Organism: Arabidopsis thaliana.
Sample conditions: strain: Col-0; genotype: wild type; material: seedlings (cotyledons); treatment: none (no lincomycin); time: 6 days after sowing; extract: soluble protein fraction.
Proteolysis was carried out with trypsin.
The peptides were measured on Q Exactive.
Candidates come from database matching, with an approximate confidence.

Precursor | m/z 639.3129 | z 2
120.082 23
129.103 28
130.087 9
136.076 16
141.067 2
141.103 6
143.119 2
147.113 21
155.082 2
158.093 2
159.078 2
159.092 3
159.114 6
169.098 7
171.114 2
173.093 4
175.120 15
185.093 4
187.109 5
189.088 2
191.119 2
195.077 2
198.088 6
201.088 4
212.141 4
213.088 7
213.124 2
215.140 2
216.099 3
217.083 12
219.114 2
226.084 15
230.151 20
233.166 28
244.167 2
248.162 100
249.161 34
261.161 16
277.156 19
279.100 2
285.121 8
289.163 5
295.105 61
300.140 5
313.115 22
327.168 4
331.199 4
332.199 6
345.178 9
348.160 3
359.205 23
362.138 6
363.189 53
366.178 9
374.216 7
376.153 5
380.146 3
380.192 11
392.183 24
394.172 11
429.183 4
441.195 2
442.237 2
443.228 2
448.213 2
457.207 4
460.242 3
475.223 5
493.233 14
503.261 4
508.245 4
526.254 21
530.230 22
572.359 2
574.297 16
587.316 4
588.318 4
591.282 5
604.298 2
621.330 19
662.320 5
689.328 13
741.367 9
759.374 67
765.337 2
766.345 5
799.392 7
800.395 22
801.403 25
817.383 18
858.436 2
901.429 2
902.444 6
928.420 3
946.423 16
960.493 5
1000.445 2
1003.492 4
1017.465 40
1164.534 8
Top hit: IFAEQDAEAQR
Posterior probability: 0.99
Mods: none
Formula: C54H84N16O20
Calculated monoisotopic mass: 1276.6048 Da
Error: +5.1 ppm
Cleavages seen: 9 of 10
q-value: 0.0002
Order not fixed by the main ion series: A9-Q10
Annotated peaks:
* 1017.465 = y9
* 233.166 = a2
* 120.082 = F immonium
* 817.383 = y7
* 946.423 = y8
* 574.297 = y5
* 261.161 = b2
* 175.120 = y1
* 689.328 = y6
* 1164.534 = y10
* 374.216 = y3
* 332.199 = b3
* 503.261 = y4
* 928.420 = y8-18
* 158.093 = y1-17
* 443.228 = b4-18
* 1000.445 = y9-17